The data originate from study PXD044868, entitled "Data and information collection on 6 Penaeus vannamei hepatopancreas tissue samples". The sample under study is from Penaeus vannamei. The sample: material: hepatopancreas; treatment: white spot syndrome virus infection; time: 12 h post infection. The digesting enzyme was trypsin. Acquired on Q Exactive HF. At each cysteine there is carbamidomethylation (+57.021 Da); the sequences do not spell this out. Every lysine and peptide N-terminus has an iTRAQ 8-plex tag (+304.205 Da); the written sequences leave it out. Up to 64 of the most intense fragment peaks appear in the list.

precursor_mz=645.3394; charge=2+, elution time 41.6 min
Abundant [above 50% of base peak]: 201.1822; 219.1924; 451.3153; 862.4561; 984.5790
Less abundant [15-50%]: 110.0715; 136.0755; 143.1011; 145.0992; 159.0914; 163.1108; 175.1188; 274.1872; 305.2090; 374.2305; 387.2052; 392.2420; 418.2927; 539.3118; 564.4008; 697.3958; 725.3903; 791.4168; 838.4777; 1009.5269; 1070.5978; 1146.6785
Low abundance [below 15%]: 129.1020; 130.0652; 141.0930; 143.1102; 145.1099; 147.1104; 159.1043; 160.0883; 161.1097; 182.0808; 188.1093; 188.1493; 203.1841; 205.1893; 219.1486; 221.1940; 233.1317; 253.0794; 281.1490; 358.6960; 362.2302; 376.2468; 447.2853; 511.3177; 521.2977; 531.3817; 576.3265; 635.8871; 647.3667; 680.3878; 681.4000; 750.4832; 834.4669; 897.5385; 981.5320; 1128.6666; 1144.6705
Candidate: AAEASGAFVY [secure, 99%]
Modifications: only the fixed ones
Calculated mass: 1288.6606 Da
Precursor mass error: +2.8 ppm
Intensity explained: 16%
Cleavages seen: 8 of 9
Neutral mass: 1288.664 Da
Specificity: one end was not made by the enzyme
Order taken from the database: S5-G6
Matched peaks:
136.0755 Imm-Y
182.0808 y1
281.1490 y2
376.2468 b1
447.2853 b2
576.3265 b3
647.3667 b4
791.4168 b6
862.4561 b7
981.5320 a8
1009.5269 b8